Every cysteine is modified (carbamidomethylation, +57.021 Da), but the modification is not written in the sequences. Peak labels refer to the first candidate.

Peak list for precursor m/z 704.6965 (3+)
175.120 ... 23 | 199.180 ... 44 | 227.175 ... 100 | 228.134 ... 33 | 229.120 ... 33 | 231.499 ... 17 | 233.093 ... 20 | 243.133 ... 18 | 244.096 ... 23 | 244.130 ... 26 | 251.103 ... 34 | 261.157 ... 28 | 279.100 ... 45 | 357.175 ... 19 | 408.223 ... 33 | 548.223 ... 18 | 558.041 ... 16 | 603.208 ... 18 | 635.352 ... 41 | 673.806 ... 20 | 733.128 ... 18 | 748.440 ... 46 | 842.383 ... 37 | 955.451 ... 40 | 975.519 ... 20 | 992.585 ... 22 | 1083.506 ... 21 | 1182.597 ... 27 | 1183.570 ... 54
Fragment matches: 244.130 is y2-NH3; 251.103 is a2; 261.157 is y2; 279.100 is b2; 408.223 is y3; 635.352 is y5; 748.440 is y6
Hits:
#1 YDINELEKDMLLNLFNK, probability 0.90
Modified residues: none; Calculated monoisotopic mass: 2111.0609 Da; Precursor error: +3.2 ppm; Share of listed intensity explained: 28%; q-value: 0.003; Observed mass: 2111.068 Da

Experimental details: Digestion was done with trypsin. The technique used to fragment the peptides was HCD.